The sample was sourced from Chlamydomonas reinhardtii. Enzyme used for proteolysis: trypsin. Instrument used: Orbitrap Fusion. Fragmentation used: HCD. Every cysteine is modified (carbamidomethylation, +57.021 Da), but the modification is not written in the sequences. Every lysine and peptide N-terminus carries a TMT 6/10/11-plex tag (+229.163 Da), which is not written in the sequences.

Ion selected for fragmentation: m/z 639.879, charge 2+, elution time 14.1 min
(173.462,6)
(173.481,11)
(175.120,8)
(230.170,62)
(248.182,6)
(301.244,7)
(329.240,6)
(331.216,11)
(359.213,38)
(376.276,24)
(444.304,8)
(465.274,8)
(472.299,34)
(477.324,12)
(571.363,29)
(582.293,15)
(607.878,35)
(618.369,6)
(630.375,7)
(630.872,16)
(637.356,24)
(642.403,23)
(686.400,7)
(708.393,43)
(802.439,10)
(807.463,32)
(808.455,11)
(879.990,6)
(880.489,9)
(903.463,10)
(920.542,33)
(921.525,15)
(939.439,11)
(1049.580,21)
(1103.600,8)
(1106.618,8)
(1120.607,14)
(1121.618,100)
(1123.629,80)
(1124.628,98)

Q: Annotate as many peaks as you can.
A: 376.276 y1 +K | 477.324 y2 +T | 637.356 y3 +C | 708.393 y4 +A | 807.463 y5 +V | 920.542 y6 +I | 359.213 b1 +E | 472.299 b2 +I | 571.363 b3 +V | 642.403 b4 +A | 802.439 b5 +C | 331.216 a1 | 444.304 a2 | 630.872 parent-H2O++ | 230.170 tag ion

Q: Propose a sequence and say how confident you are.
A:
1. EIVACTK (near certain)

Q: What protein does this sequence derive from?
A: Ribulose bisphosphate carboxylase small subunit, chloroplastic 1 (RBCS1, P00873), residues 137 to 143 (shared; other genes: 1).

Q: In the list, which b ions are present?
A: b1, b2, b3, b4 and b5.

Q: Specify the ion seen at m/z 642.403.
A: The peak at m/z 642.403 comes from b4, that is, the first 4 residues (EIVA), charge 1+.